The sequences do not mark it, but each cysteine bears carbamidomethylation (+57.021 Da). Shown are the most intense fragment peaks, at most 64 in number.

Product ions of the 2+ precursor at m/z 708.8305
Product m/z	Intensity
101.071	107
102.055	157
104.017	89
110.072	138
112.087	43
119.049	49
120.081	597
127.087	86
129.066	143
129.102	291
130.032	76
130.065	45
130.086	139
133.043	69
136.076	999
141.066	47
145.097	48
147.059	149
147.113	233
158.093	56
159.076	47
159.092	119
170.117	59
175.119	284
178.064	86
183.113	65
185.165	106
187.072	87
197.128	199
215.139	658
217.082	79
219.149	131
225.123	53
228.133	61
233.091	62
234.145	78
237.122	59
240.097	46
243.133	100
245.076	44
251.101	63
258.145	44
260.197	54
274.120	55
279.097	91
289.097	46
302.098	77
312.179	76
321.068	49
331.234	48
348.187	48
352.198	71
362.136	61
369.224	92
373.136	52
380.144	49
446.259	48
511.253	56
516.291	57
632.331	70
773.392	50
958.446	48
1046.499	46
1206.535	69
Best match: EIYDTYGEDALK - 99%
PTMs: none; Precursor mass error: +0.6 ppm; Intensity explained: 42%
Annotated peaks: 102.055 a(1), 129.102 y(1)-18, 130.086 y(1)-17, 136.076 imm(Y), 147.113 y(1), 215.139 a(2), 225.123 b(2)-18, 243.133 b(2), 260.197 y(2), 302.098 int GED, 331.234 y(3), 362.136 int YDT-18, 373.136 int GEDA, 380.144 int YDT, 446.259 y(4), 632.331 y(6)

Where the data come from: Proteins were cut into peptides with trypsin. Fragmentation by HCD.